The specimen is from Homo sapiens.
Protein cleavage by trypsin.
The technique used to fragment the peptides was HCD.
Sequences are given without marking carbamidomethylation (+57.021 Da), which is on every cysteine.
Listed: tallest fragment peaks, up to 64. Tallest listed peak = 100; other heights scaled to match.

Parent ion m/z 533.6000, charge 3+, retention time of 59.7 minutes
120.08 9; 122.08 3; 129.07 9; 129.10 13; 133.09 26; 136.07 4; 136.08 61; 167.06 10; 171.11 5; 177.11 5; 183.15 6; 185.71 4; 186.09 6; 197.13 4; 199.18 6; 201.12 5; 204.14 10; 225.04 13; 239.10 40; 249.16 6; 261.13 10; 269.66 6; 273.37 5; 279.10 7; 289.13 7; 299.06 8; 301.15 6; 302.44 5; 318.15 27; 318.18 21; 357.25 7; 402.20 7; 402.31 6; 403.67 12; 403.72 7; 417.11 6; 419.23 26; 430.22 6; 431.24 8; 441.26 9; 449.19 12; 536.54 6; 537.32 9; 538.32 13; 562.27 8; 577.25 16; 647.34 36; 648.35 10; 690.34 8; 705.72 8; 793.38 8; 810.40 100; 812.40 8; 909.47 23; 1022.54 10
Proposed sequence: GAMGIM[Oxidation]LVYDITNGK
Match confidence: probable
Close rivals: GAM[Oxidation]GIMLVYDITNGK, outside chance
Too few site-determining ions to place the modification firmly.
Molecular formula: C69H115N17O22S2
Precursor mass error: -3.9 ppm
Explained intensity: 60%
Taxon: Homo sapiens
Annotation, taking the likeliest candidate: 204.14 -> y2, 318.18 -> y3, 419.23 -> y4, 647.34 -> y6, 810.40 -> y7, 909.47 -> y8, 1022.54 -> y9, 129.07 -> b2, 430.22 -> b5, 577.25 -> b6, 690.34 -> b7, 129.10 -> y1-H2O, 301.15 -> y3-NH3, 402.20 -> y4-NH3, 793.38 -> y7-NH3, 171.11 -> internal GI, 261.13 -> internal IM[Oxidation], 279.10 -> internal YD, 318.15 -> internal GIM[Oxidation], 431.24 -> internal GIM[Oxidation]L, 449.19 -> internal MGIM[Oxidation], 136.08 -> Imm-Y